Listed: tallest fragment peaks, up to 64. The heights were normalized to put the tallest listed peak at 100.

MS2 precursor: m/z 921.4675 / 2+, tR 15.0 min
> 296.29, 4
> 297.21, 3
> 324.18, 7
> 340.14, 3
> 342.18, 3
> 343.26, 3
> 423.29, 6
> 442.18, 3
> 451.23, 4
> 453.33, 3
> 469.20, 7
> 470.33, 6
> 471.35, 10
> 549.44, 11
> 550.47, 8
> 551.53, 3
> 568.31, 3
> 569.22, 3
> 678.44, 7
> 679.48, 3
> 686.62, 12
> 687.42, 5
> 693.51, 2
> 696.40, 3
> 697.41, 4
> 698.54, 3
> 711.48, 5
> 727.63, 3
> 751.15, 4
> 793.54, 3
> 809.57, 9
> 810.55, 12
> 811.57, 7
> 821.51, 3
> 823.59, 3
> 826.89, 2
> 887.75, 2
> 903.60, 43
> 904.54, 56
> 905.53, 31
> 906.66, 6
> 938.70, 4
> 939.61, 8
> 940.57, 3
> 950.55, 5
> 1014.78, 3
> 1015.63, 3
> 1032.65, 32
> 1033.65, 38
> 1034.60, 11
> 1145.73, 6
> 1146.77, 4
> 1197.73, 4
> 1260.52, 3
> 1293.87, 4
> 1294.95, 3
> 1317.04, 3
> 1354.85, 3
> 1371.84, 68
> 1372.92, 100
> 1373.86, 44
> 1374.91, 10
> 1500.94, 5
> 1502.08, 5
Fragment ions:
ion	m/z
y4	549.44
y5	678.44
y7	903.60
y8	1032.65
y9	1145.73
y11	1371.84
y11 2+	686.62
y12	1500.94
y12 2+	751.15
b3	342.18
b4	471.35
b5	568.31
b6	697.41
b7	810.55
b8	939.61
b11	1293.87
y11-NH3	1354.85
b4-H2O	453.33
b7-NH3	793.54
b7 iso1	811.57
b8 iso1	940.57
b11 iso1	1294.95
y12 iso1	1502.08
Leading candidate: ELVQ[Deamidated]PEIQ[Deamidated]PQEFLNR
Chance of being right: 50%
Alternative assignments: ELVQ[Deamidated]PEIQPQ[Deamidated]EFLNR (prob. 45%)
The site of the modification is ambiguous.
Source protein: Caprin family member 2 (Caprin2, A0ABK0M449); Organism: Rattus norvegicus; Neutral mass: 1840.920 Da

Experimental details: Taxonomy: Rattus norvegicus. Sample details: strain: CHO; material: cells; genotype: stable expression of RNG140-GFP; treatment: anti-GFP immunoprecipitation; extract: immunoprecipitate, in-gel trypsin digest. Enzyme: trypsin. Data were collected on LTQ Orbitrap Elite. Expect fragment mass errors of up to 0.5 m/z.